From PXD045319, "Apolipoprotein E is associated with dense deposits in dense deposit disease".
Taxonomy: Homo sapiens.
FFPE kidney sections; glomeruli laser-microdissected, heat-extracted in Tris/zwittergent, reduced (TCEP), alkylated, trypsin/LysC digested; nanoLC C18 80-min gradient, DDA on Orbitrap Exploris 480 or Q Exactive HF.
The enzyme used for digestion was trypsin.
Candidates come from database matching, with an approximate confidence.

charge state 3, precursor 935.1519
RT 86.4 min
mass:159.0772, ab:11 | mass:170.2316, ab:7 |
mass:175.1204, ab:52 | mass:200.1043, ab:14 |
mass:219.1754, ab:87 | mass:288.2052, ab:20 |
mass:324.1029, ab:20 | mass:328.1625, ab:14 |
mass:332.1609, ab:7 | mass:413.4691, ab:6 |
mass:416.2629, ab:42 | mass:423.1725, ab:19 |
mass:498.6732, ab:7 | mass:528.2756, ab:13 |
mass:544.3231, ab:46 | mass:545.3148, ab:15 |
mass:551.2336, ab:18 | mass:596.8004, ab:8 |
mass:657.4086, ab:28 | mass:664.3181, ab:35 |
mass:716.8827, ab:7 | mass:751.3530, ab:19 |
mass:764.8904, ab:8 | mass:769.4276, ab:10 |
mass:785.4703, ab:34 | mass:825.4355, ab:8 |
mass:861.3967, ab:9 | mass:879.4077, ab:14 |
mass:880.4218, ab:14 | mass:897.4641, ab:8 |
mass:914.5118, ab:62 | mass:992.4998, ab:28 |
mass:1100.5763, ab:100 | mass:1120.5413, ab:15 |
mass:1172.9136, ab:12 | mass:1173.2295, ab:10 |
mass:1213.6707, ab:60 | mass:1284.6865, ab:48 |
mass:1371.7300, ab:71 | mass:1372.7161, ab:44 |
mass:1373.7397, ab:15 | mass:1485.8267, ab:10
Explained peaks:
159.0772  int. SA
175.1204  y1
200.1043  int. QA
288.2052  y2
324.1029  b2
328.1625  int. QAQ
416.2629  y3
423.1725  b3
544.3231  y4
551.2336  b4
657.4086  y5
664.3181  b5
751.3530  b6
785.4703  y6
861.3967  b7-H2O
879.4077  b7
914.5118  y7
992.4998  b8
1100.5763  y8
1213.6707  y9
1284.6865  y10
1371.7300  y11
Sequence: YC[Carbamidomethyl]VQLSQIQAQISALE[Carbamidomethyl]EQLQQIR 90%
Formula: C120H199N35O40S
Precursor error: +0.2 ppm
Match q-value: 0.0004
Protein's organism: Homo sapiens
Precursor neutral mass: 2802.434 Da